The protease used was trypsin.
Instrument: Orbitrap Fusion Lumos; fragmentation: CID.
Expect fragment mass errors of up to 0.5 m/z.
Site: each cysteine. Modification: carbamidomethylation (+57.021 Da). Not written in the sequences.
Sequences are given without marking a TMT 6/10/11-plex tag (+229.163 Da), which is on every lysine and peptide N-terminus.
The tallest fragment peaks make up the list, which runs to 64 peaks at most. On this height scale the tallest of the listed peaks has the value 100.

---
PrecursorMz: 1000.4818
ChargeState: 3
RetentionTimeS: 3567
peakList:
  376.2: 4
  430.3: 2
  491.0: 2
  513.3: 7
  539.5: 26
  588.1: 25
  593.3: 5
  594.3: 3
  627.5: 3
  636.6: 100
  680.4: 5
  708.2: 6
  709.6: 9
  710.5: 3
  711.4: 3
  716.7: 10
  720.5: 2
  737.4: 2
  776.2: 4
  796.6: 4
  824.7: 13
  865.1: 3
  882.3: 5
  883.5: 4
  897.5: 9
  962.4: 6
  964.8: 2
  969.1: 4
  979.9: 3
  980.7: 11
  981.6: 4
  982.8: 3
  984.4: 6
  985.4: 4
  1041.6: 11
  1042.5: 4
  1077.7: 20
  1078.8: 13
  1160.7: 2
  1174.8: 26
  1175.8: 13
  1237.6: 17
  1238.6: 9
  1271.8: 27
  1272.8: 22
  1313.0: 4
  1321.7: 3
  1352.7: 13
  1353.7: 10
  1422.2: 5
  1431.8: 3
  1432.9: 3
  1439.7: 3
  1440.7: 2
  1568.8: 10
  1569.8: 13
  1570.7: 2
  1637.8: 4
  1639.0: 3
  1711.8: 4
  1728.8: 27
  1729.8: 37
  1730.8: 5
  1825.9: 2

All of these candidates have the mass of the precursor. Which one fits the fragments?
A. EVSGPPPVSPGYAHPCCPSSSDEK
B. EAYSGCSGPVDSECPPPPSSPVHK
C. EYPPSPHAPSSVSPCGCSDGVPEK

Selected: B, EAYSGCSGPVDSECPPPPSSPVHK. For the b and y ions, the match counts are 5 for A, 33 for B and 5 for C.

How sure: confident
Fragment assignments: y10^2 (636.6), y10 (1271.8), b14 (1728.8), y8^2 (539.5), y9 (1174.8), y9^2 (588.1), y10 M+1 (1272.8), y8 (1077.7), b10 (1237.6), y9 M+1 (1175.8), b11 (1352.7), y8 M+1 (1078.8), y13^2 (824.7), b8 (1041.6), y7 (980.7), b13 (1568.8), b11 M+1 (1353.7), y11^2 (716.7), b10 M+1 (1238.6), b6 (897.5), y4 (709.6), y2 (513.3), b7 (984.4), y14^2 (882.3), b3 (593.3), b4 (680.4), y1 (376.2), y7 M+1 (981.6), b8 M+1 (1042.5), y6 (883.5), b7 M+1 (985.4), y5 (796.6), y16^2 (979.9), y11 (1431.8), y11 M+1 (1432.9), y4 M+1 (710.5), b12 (1439.7), b14^2 (865.1), b2 (430.3), b12 M+1 (1440.7), y20^2 (1160.7), b5 (737.4), y7^2 (491.0), b12^2 (720.5), b15 (1825.9)